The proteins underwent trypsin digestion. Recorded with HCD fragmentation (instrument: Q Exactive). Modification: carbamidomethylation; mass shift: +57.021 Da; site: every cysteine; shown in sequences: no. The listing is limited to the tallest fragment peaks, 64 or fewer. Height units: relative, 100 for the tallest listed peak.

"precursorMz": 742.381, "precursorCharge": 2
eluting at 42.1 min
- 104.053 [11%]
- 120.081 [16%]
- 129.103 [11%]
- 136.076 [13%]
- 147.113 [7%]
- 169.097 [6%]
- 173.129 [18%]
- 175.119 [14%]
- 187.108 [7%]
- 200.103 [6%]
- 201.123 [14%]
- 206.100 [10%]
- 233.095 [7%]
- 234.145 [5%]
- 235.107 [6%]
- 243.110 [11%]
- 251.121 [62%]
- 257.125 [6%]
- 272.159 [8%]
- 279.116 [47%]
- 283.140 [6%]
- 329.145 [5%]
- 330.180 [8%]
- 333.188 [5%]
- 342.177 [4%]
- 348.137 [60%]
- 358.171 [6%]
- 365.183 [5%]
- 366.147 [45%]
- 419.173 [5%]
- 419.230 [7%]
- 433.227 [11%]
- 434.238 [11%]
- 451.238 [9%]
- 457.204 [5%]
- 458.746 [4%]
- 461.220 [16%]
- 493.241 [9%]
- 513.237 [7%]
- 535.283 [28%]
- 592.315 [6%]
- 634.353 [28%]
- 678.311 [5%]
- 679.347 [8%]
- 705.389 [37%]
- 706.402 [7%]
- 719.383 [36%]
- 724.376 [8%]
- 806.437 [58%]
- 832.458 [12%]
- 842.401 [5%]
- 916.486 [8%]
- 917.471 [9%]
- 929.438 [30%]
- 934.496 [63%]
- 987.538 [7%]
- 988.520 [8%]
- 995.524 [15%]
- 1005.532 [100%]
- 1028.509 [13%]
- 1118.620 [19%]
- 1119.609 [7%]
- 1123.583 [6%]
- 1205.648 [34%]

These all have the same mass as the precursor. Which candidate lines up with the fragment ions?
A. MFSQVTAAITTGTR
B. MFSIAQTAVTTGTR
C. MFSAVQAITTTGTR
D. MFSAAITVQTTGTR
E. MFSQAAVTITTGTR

Best fit: B

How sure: 99%
Identified fragments: 175.119 is y(1), 333.188 is y(3), 434.238 is y(4), 535.283 is y(5), 634.353 is y(6), 705.389 is y(7), 806.437 is y(8), 934.496 is y(9), 1005.532 is y(10), 1118.620 is y(11), 1205.648 is y(12), 279.116 is b(2), 366.147 is b(3), 916.486 is y(9)-H2O, 917.471 is y(9)-NH3, 458.746 is y(9)-H2O²⁺, 348.137 is b(3)-H2O, 461.220 is b(4)-H2O, 251.121 is a(2), 173.129 is SI-CO internal, 200.103 is AQ internal, 201.123 is SI internal, 235.107 is FS internal, 272.159 is SIA internal, 419.230 is FSIA internal, 104.053 is immonium M, 120.081 is immonium F